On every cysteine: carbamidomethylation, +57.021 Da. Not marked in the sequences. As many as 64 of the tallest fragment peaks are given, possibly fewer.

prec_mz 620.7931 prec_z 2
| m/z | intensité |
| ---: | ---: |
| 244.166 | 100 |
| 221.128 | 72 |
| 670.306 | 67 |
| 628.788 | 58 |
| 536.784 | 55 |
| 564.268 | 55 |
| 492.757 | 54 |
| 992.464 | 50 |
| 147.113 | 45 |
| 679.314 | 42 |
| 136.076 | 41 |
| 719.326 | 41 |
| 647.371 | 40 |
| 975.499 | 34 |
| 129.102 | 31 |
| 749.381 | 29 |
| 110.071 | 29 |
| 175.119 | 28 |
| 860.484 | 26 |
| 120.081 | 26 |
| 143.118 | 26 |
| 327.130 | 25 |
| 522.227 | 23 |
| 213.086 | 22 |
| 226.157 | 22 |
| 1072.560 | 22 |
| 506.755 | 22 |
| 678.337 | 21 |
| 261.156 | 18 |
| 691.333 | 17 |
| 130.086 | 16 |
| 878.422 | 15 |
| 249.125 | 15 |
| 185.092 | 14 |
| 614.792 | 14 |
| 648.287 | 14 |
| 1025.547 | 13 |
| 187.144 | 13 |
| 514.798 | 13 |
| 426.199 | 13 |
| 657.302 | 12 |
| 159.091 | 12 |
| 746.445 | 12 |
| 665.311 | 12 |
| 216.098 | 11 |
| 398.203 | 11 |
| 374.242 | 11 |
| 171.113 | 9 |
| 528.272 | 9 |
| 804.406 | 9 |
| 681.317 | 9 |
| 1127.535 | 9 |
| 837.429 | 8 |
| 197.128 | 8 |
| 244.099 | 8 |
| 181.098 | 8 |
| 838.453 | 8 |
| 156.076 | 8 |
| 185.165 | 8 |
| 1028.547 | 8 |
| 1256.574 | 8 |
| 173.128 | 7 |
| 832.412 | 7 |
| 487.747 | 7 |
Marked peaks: [(120.081, "immonium F"), (175.119, "y1"), (221.128, "a2"), (249.125, "b2"), (678.337, "y5"), (749.381, "y6"), (878.422, "y7"), (992.464, "y8")]
Rank 1: TFNEACLMVR
Match probability: 0.99
Mods: only the fixed ones
Calculated mass: 1239.5740 Da
Precursor mass error: -1.9 ppm
Intensity explained: 17%
Bonds covered: 5 of 9
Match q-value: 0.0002
Source protein: Small ribosomal subunit protein mS29 (DAP3, P82922)
Taxon: Bos taurus
Observed mass: 1239.572 Da
Residues the ladder does not order: T1-F2, C6-V9

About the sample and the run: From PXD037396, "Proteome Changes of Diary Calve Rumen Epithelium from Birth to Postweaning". The sample under study is from Bos taurus. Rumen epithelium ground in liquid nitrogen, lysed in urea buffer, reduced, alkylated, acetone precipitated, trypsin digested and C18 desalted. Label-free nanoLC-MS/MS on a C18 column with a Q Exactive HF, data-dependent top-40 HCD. Conditions of this sample: strain: Holstein; material: rumen epithelium. Proteolysis was carried out with trypsin. Fragmentation: HCD; instrument: Q Exactive HF.